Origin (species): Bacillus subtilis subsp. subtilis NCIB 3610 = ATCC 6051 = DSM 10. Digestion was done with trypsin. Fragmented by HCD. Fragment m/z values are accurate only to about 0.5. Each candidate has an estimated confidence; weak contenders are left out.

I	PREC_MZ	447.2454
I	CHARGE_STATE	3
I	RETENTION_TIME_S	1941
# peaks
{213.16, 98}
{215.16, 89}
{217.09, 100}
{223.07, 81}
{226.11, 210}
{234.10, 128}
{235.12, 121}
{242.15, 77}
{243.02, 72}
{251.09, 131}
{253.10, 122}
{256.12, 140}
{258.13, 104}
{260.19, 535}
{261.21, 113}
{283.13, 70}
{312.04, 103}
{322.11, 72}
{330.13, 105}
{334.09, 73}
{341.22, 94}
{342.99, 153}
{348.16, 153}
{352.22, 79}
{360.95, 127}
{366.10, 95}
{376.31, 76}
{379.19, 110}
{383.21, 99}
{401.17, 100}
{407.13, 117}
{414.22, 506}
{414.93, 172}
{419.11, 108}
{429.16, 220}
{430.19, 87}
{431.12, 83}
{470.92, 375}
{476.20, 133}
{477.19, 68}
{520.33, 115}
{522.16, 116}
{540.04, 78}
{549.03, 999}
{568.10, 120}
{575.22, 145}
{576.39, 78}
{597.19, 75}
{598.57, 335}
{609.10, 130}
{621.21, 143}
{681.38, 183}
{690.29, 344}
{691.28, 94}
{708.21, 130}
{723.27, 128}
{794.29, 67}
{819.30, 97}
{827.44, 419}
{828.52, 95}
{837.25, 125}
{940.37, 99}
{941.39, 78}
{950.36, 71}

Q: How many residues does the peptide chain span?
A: A total of 13 residues.

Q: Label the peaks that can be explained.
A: 260.19: y2 +IK, 575.22: y5 +VSE, 690.29: y6 +D, 827.44: y7 +H, 414.22: y7^2, 940.37: y8 +I, 470.92: y8^2, 520.33: y9^2 +V, 549.03: y10^2 +G, 598.57: y11^2 +V, 383.21: b8^2, 597.19: b12^2, 242.15: y2-18, 226.11: b3-18, 283.13: b4-18, 476.20: y4 or b10^2, 691.28: y6 13C, 828.52: y7 13C

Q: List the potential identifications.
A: GSVGVIHDVSEIK (confident)